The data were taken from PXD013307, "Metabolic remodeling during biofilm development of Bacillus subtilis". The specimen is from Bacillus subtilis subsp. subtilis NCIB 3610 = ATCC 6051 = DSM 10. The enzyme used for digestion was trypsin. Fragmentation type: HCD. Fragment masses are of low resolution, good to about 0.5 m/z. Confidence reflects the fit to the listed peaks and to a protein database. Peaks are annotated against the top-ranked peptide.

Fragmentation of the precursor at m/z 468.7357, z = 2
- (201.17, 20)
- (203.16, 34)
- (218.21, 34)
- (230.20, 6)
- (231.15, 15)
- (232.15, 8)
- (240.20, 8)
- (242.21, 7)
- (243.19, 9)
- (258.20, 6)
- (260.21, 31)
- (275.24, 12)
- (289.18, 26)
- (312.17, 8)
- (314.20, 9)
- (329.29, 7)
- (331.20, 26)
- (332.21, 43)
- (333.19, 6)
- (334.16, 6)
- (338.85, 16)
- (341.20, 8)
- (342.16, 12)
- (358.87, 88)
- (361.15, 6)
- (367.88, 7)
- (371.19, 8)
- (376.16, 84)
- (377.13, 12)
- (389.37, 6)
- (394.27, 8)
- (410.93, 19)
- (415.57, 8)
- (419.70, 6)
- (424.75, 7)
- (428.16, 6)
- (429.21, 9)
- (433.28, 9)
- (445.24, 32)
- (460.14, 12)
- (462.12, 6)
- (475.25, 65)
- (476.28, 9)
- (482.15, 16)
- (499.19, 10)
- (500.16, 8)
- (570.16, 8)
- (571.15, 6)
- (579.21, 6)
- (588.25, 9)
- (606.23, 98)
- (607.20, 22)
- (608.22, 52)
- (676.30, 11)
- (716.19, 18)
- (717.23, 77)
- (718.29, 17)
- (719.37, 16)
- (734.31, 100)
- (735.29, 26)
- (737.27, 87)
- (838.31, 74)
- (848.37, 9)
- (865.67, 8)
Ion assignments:
218.21  y2 +AK
289.18  y3 +A
376.16  y4 +S
475.25  y5 +V
606.23  y6 +M
734.31  y7 +Q
367.88  y7 2+
433.28  y8 2+ +M
203.16  b2 +AM
331.20  b3 +Q
462.12  b4 +M
201.17  y2-NH3
588.25  y6-H2O
848.37  y8-NH3
314.20  b3-NH3
377.13  y4 13C
476.28  y5 13C
607.20  y6 13C
735.29  y7 13C
Best candidate: AMQMVSAAK
Posterior probability: 0.99
PTMs: none
Molecular formula: C38H69N11O12S2
Monoisotopic mass: 935.4569 Da
Explained intensity: 42%
Bonds covered: 7 of 8
From protein: ATP synthase gamma chain (atpG, P37810)
Protein's organism: Bacillus subtilis
Precursor neutral mass: 935.457 Da
Stretches of unproven order: A8-K9